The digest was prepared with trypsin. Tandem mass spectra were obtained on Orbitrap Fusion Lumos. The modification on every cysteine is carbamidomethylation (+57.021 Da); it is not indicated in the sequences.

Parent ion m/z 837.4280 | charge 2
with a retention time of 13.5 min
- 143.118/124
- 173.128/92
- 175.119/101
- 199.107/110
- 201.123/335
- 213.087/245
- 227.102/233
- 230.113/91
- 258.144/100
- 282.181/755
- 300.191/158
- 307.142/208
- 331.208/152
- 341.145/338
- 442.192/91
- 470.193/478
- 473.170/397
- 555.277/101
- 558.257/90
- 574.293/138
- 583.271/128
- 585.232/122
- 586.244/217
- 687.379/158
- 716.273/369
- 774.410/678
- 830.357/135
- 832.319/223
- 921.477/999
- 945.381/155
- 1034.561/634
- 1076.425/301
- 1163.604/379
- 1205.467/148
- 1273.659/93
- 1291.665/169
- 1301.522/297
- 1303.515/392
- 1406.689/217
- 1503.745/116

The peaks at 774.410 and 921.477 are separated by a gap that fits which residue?
The gap is 147.067, which matches phenylalanine (F), residue mass 147.068.

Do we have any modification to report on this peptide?
Negative.

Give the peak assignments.
- a2, 143.118
- y1, 175.119
- y3, 331.208
- PDQ internal, 341.145
- y5, 574.293
- PDQEL internal, 583.271
- y6, 687.379
- y7, 774.410
- y8, 921.477
- y9, 1034.561
- y10, 1163.604
- y11-H2O, 1273.659
- y11, 1291.665
- y12, 1406.689
- y13, 1503.745

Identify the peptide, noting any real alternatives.
GLPDQELFSLNEGVR 99%

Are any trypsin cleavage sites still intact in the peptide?
Missed sites: 0.